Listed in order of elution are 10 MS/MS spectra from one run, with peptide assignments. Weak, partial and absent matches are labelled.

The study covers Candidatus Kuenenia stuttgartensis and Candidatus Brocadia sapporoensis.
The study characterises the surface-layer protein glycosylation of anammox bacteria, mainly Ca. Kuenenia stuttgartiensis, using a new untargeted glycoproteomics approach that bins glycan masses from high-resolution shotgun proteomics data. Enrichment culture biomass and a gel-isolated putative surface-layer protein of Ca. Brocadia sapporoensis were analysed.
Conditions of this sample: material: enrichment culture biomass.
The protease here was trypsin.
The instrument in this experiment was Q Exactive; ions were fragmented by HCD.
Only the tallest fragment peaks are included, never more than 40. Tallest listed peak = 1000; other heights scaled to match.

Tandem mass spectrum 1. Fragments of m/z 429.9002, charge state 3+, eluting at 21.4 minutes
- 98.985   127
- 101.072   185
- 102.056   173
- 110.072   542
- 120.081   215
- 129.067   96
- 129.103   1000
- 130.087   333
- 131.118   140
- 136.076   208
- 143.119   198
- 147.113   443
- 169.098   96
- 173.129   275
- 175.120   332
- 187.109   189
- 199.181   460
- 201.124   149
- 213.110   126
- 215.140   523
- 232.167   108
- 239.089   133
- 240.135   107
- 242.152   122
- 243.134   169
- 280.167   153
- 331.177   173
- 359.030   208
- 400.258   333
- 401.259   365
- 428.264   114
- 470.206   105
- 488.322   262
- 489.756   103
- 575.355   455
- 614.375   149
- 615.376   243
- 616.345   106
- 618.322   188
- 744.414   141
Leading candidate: IIEGTAHTM[Oxidation]GLK isolated at M+1
Conf.: 50%
Assigned peaks: 147.11: y1 | 129.10: y1-H2O | 130.09: y1-NH3 | 400.26: y4-CH4SO | 199.18: a2 | 102.06: immonium E | 110.07: immonium H

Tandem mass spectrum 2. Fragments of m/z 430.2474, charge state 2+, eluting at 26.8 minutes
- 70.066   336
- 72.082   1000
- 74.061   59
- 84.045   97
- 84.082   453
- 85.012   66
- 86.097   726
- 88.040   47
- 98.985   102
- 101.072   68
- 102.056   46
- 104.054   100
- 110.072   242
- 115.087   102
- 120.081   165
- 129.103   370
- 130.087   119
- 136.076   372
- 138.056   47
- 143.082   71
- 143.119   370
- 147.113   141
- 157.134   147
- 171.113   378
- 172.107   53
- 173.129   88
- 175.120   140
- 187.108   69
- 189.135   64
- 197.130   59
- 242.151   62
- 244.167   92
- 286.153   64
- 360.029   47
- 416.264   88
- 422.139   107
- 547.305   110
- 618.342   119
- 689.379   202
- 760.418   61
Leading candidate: VAAAMLNR[Methyl]
Conf.: 85%
Modified residues: methylation on R8; Precursor error: +6.6 ppm; Backbone bonds with an ion: 6 of 7; Species: Kuenenia stuttgartiensis
Assigned peaks: 189.14: y1 | 416.26: y3 | 547.31: y4 | 618.34: y5 | 689.38: y6 | 760.42: y7 | 171.11: b2 | 242.15: b3 | 172.11: y1-NH3 | 286.15: y2-NH3 | 143.12: a2 | 115.09: int(AA-CO) | 143.08: int(AA) | 72.08: immonium V | 86.10: immonium L/I | 104.05: immonium M

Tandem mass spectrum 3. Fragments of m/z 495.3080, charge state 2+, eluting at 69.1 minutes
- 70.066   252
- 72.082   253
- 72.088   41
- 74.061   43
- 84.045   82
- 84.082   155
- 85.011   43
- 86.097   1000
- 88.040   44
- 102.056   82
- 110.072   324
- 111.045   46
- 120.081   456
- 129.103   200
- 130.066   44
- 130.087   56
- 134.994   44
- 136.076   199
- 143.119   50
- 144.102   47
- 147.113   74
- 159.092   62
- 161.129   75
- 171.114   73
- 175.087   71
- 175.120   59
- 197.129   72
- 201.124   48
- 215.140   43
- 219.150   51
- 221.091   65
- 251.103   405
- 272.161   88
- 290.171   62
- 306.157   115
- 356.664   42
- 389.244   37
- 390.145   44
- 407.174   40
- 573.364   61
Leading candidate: LGFVALVE[Methyl]K
Conf.: 75%
Assigned peaks: 147.11: y1 | 290.17: y2 | 389.24: y3 | 573.36: y5 | 171.11: b2 | 129.10: y1-H2O | 130.09: y1-NH3 | 272.16: y2-H2O | 143.12: a2 | 72.08: immonium V | 84.08: immonium K-NH3 | 86.10: immonium L/I | 120.08: immonium F

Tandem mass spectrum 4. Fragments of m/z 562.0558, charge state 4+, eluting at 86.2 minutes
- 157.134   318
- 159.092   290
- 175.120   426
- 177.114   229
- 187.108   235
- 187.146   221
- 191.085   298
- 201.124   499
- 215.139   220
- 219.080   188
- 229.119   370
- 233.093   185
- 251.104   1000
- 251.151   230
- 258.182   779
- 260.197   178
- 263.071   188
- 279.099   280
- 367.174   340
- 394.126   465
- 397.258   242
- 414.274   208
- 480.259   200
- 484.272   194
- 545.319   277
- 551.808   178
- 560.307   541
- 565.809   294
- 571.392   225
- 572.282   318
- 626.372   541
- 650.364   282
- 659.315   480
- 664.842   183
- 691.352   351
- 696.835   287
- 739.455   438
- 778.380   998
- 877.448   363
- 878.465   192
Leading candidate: AAIKEHLFGYM[Oxidation]DLLTQHIK isolated at M+1
Conf.: 90%
Modified residues: oxidation on M11; Backbone bonds with an ion: 8 of 18; Species: Kuenenia stuttgartiensis
Assigned peaks: 260.20: y2 | 397.26: y3 | 626.37: y5 | 739.46: y6 | 650.36: b6 | 484.27: b9++ | 565.81: b10++ | 696.84: b12++

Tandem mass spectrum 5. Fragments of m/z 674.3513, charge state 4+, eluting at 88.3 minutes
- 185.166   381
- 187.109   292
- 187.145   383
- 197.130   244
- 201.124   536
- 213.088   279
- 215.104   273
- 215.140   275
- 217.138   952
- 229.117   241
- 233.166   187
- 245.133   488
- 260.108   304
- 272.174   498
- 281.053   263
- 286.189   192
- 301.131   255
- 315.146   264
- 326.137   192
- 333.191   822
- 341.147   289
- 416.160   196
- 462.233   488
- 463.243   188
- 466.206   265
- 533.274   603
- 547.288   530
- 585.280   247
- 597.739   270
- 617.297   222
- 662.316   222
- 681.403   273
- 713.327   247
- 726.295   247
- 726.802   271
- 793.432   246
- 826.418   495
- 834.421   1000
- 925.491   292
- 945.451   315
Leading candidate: VDFTAVM[Oxidation]TKPDISFSIVLQHEGSR isolated at M+1
Conf.: 60%
Assigned peaks: 585.28: y5 | 713.33: y6 | 826.42: y7 | 925.49: y8 | 463.24: y8++ | 215.10: b2 | 834.42: y15-NH3++ | 187.11: a2

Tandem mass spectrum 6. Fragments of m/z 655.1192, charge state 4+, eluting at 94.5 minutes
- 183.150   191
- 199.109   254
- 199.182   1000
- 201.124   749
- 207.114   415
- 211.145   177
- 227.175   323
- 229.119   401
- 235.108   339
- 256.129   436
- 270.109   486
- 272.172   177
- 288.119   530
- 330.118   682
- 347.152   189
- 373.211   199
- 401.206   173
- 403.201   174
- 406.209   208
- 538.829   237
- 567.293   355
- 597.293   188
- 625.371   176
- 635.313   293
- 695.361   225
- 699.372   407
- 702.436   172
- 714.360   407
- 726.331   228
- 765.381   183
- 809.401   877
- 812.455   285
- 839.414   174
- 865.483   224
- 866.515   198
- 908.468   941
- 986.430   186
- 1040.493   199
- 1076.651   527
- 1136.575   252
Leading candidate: IISFGDVHEDVSKLPLIQHIVEK isolated at M+1
Conf.: 60%
Assigned peaks: 625.37: y5 | 866.52: y7 | 1076.65: y9 | 538.83: y9++ | 227.18: b2 | 714.36: b13++ | 199.18: a2 | 702.44: int(PLIQHI)

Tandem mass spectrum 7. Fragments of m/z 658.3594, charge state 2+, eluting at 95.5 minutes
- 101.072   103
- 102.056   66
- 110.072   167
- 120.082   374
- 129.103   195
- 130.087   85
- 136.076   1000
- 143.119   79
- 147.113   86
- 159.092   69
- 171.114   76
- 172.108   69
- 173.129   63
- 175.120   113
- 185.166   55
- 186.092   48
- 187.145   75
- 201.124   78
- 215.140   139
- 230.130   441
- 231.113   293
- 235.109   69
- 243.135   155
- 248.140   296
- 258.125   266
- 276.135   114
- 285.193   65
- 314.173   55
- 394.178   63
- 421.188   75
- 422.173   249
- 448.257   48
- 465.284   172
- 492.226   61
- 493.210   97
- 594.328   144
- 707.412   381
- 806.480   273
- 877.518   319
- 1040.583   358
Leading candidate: QFYAVIEYLR[Methyl]
Conf.: 80%
Assigned peaks: 465.28: y3 | 594.33: y4 | 707.41: y5 | 806.48: y6 | 877.52: y7 | 1040.58: y8 | 276.14: b2 | 172.11: y1-NH3 | 285.19: y2-NH3 | 448.26: y3-NH3 | 258.13: b2-H2O | 421.19: b3-H2O | 422.17: b3-NH3 | 492.23: b4-H2O | 493.21: b4-NH3 | 101.07: a1 | 248.14: a2 | 143.12: int(AV-CO) | 171.11: int(AV) | 215.14: int(IE-CO) | 235.11: int(YA) | 243.14: int(IE) | 102.06: immonium E | 120.08: immonium F | 136.08: immonium Y

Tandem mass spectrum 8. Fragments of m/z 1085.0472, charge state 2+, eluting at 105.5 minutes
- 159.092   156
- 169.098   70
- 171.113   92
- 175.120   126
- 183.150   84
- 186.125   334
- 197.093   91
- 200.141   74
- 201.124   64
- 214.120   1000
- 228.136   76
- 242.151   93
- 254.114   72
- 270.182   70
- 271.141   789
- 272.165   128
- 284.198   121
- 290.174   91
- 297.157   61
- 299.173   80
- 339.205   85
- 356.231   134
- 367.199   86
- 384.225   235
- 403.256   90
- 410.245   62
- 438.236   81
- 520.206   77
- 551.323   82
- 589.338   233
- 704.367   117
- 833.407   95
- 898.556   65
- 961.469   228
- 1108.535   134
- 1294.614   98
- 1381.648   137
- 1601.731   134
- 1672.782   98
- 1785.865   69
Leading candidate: NVGILAGYSWFGAEDWIE[Methyl]K
Conf.: 85%
Modified residues: methylation on E18; Precursor error: +10.1 ppm; Backbone bonds with an ion: 14 of 18; Species: Kuenenia stuttgartiensis
Assigned peaks: 290.17: y2 | 403.26: y3 | 589.34: y4 | 704.37: y5 | 833.41: y6 | 961.47: y8 | 1108.54: y9 | 1294.61: y10 | 1381.65: y11 | 1601.73: y13 | 1672.78: y14 | 1785.87: y15 | 214.12: b2 | 271.14: b3 | 384.23: b4 | 272.17: y2-H2O | 197.09: b2-NH3 | 254.11: b3-NH3 | 367.20: b4-NH3 | 551.32: b6-NH3 | 186.13: a2 | 356.23: a4 | 171.11: int(GI) | 242.15: int(LAG) | 270.18: int(VGI) | 284.20: int(GIL) | 159.09: immonium W

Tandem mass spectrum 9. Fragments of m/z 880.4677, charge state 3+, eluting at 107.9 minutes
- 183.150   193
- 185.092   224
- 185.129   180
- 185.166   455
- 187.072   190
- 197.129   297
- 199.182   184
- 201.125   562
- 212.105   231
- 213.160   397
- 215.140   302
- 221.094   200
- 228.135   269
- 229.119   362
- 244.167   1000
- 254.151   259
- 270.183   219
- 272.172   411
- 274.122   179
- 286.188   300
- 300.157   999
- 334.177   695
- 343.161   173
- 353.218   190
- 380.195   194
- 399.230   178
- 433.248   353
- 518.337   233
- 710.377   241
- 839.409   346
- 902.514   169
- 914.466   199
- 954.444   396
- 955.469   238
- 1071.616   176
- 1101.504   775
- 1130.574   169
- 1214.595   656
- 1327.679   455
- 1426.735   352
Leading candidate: ADLVLFDSILHELSGLNLVDNDPK isolated at M+2
Conf.: 60%
Assigned peaks: 244.17: y2 | 914.47: y8 | 187.07: b2 | 300.16: b3 | 399.23: b4

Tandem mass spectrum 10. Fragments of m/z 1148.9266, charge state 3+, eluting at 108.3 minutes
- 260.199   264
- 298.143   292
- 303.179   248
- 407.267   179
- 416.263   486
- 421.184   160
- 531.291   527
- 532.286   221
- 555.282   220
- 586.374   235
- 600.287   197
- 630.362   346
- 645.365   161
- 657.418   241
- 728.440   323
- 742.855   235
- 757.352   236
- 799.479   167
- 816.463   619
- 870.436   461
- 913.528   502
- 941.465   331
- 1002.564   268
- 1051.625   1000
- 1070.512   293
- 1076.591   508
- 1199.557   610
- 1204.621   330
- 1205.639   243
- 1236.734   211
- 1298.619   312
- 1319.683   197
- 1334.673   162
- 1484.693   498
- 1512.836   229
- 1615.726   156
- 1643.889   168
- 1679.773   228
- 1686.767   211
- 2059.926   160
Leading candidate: DREINEIAEEVGEMALMEFGKPYGTLLFLK isolated at M+2
Conf.: 99%
Modified residues: none; Backbone bonds with an ion: 16 of 29; Species: Kuenenia stuttgartiensis
Assigned peaks: 260.20: y2 | 407.27: y3 | 1051.63: y9 | 1236.73: y11 | 1512.84: y13 | 1643.89: y14 | 757.35: b6 | 870.44: b7 | 941.47: b8 | 1070.51: b9 | 1199.56: b10 | 600.29: b10++ | 1298.62: b11 | 1484.69: b13 | 742.86: b13++ | 1615.73: b14 | 1686.77: b15 | 2059.93: b18 | 1334.67: y24-H2O++ | 645.37: int(PYGTLL)